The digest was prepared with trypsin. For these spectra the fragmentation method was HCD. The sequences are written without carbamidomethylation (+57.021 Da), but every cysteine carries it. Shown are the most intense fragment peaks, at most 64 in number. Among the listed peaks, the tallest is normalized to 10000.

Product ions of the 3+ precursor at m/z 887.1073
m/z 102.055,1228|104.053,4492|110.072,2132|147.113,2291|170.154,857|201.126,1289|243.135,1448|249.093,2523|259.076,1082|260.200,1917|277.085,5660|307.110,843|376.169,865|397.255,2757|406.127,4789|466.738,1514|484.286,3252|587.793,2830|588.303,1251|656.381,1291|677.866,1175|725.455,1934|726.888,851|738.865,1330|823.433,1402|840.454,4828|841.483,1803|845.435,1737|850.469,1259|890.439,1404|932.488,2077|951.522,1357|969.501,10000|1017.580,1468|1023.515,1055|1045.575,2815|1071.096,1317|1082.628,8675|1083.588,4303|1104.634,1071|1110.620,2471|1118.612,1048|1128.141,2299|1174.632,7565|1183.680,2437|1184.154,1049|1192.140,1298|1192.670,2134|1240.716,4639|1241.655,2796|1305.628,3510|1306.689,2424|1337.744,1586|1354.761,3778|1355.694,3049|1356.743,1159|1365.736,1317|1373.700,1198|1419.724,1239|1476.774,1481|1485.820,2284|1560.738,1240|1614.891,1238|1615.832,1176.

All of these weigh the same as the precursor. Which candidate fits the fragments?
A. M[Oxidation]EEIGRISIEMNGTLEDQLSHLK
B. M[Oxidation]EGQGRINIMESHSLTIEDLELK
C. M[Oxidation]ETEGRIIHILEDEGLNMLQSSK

A - M[Oxidation]EEIGRISIEMNGTLEDQLSHLK.

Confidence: 99%
Ion assignments: y1 (147.113), y2 (260.200), y3 (397.255), y4 (484.286), y7 (840.454), y8 (969.501), y21^2 (1192.140), b2 (277.085), b3 (406.127), b7 (845.435), b8^2 (466.738), b10^2 (587.793), b11 (1305.628), y7-NH3 (823.433), y20-H2O^2 (1118.612), b2-H2O (259.076), a2 (249.093), immonium E (102.055), immonium M (104.053), immonium H (110.072)